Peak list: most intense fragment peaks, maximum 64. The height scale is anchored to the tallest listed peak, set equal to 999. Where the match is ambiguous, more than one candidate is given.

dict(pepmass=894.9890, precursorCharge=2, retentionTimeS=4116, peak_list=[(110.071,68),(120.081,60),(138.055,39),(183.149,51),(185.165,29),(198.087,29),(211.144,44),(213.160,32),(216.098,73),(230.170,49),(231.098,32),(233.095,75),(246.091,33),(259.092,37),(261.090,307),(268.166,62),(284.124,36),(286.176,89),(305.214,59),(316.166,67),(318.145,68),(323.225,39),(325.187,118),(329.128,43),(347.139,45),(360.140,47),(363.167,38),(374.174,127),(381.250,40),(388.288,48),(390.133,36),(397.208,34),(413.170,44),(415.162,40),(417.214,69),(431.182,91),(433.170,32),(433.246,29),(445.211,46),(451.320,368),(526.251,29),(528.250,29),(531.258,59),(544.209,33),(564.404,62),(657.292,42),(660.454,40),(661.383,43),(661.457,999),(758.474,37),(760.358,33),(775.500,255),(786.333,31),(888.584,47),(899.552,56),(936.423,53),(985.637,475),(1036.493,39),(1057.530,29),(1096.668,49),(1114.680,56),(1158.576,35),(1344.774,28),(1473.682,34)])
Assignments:
451.320: y1+ +K(tmtpro)
564.404: y2+ +I
661.457: y3+ +P
775.500: y4+ +N
888.584: y5+ +L
985.637: y6+ +P
1114.680: y7+ +E
1344.774: y9+ +TE
261.090: b2+ +ME
374.174: b3+ +I
445.211: b4+ +A
758.474: y4-NH3+
1096.668: y7-H2O+
528.250: b5-H2O+
657.292: b6-H2O+
786.333: b7-H2O+
233.095: a2+
417.214: a4+
183.149: internal-PL-CO
211.144: internal-PL
231.098: internal-TE
259.092: internal-EE
268.166: internal-IAT-H2O
286.176: internal-IAT
325.187: internal-PLN
360.140: internal-TEE
305.214: intact tag
Sequence: MEIATEEPLNPIK(tmtpro) 99%
Mods: a TMTpro tag on K13; From protein: inorganic diphosphatase (Ppa2, D4A830); Residues: 101-113; Observed mass: 1787.963 Da; Stretches of unproven order: M1-E2, T5-E6

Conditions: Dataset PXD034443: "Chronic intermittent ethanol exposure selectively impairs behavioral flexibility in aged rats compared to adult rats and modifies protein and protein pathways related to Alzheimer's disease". Organism(s): Rattus norvegicus. Sample details: material: hippocampus; time: young adult (8 weeks old at start); tmt mix: ethanol gavage and water gavage rats; fraction: 13. Proteins were digested with trypsin. Recorded on Q Exactive HF.